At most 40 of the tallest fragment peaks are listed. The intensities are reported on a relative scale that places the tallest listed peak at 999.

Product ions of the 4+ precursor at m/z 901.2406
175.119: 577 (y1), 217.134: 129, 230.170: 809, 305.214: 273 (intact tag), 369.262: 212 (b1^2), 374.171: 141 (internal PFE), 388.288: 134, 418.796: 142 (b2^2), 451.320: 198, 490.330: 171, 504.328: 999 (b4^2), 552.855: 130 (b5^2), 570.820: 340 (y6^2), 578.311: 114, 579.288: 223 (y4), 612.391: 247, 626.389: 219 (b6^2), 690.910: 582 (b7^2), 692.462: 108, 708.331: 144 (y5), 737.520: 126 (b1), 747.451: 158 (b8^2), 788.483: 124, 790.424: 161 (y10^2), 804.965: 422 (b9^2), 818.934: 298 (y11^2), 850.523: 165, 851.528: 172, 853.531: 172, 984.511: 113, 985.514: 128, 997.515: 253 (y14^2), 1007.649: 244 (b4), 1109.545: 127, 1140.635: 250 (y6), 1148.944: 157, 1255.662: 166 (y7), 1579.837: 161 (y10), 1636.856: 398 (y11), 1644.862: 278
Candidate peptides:
* [TMTpro]-K[TMTpro]VGNPFELDTQQGPQVDK[TMTpro]EQFER - firm
PTMs: a TMTpro tag on the N-terminus, a TMTpro tag on K1 and a TMTpro tag on K18; Theoretical neutral mass: 3600.9358 Da; Precursor mass error: -0.7 ppm; Protein: Aldehyde dehydrogenase X, mitochondrial (ALDH1B1, P30837); Protein positions: 347-369; Taxon: Homo sapiens; Neutral mass: 3600.933 Da

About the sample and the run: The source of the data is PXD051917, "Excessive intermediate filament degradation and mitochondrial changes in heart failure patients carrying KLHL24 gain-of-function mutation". The sample was obtained from Homo sapiens. Digested with trypsin. Mass spectrometer: Orbitrap Exploris 480. Fragmentation method: HCD.